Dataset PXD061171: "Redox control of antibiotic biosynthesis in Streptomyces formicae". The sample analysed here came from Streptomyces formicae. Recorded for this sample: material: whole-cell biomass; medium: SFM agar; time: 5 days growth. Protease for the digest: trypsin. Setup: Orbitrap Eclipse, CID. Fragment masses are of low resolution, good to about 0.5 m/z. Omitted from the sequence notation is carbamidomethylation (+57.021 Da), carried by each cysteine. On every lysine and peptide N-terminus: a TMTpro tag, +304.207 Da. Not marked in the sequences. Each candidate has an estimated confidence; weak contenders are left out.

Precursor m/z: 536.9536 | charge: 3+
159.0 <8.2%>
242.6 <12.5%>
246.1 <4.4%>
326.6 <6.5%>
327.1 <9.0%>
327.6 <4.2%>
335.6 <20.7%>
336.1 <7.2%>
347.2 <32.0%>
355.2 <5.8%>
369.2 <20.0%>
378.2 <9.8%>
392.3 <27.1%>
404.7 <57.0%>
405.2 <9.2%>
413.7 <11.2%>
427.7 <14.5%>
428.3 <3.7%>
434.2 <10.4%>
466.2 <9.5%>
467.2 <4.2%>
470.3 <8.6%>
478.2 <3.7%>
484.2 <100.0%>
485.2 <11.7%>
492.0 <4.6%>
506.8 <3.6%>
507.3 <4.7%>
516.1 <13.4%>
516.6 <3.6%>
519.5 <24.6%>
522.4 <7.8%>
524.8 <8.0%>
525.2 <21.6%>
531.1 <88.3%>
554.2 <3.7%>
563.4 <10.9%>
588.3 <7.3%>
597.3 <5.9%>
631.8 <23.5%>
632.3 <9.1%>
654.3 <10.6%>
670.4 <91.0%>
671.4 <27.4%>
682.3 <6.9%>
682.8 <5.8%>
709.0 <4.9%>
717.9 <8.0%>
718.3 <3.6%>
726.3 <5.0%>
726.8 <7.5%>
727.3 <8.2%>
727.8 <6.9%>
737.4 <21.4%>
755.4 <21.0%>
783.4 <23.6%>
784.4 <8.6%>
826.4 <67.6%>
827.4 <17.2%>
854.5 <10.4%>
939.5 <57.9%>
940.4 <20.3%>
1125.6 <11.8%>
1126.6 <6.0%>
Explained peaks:
imm. W: 159.0
y4 2+: 242.6
y2: 246.1
y5-H2O 2+: 326.6
y5 2+: 335.6
y3: 347.2
b4 2+: 378.2
y6 2+: 392.3
b5-H2O 2+: 404.7
b5 2+: 413.7
y7 2+: 427.7
b1: 434.2
y4-H2O: 466.2
b6 2+: 470.3
y8 2+: 478.2
y4: 484.2
y4 iso1: 485.2
y9 2+: 507.3
p-H2O 3+: 531.1
b7 2+: 563.4
y10 2+: 588.3
b2: 597.3
b8 2+: 631.8
b3: 654.3
y5: 670.4
y5 iso1: 671.4
b9 2+: 682.3
b10-H2O 2+: 709.0
b10 2+: 717.9
b4-H2O: 737.4
b4: 755.4
y6: 783.4
y6 iso1: 784.4
b5: 826.4
b5 iso1: 827.4
y7: 854.5
b6: 939.5
b6 iso1: 940.4
b7: 1125.6
b7 iso1: 1126.6
Hits: {"EYGTALWHTAR": 0.99}
Modified residues: only the fixed ones; Calculated mass: 1607.8381 Da; Precursor mass error: +0.6 ppm; Explained intensity: 82%; Bonds covered: 10 of 10; Residues the ladder does not order: none